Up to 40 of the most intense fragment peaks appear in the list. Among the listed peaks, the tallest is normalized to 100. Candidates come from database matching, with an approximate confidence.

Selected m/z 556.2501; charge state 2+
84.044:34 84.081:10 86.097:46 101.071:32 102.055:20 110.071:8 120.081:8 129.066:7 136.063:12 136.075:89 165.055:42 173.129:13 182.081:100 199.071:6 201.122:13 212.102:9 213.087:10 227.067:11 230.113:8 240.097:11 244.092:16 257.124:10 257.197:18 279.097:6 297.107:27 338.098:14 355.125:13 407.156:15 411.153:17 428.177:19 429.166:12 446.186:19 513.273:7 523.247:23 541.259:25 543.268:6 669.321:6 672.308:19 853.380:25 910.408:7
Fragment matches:
- 84.04: imm E-H2O
- 86.10: imm L/I
- 101.07: a1
- 102.06: imm E
- 136.08: imm Y
- 173.13: int(SI-CO)
- 182.08: y1
- 201.12: int(SI)
- 212.10: b2-H2O
- 213.09: b2-NH3
- 230.11: b2
- 244.09: int(QD)
- 257.12: int(QQ)
- 279.10: y2-H2O
- 297.11: y2
- 407.16: y3-H2O
- 428.18: b4-H2O
- 429.17: b4-NH3
- 446.19: b4
- 541.26: b5-H2O
- 669.32: b6-H2O
Putative peptide: QTESIQQDY (high)
Modified residues: none; Formula: C46H70N12O20; Calculated mass: 1110.4829 Da; From protein: Small subunit processome component 20 homolog (UTP20, O75691); Species: Homo sapiens; Order taken from the database: Q1-T2, E3-S4, I5-Q7

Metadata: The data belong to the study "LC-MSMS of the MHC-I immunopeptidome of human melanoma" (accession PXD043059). The sample under study is from Homo sapiens. Tissue or cell lysis in CHAPS buffer, MHC I immunoprecipitation with W6/32 antibody beads, acid elution, C18 stage-tip peptide isolation; nanoLC-MS/MS on Orbitrap (Q Exactive HF / HF-X), positive mode, data-dependent acquisition. Conditions of this sample: extract: MHC class I immunoprecipitated peptides. Enzyme: none (no digestion step).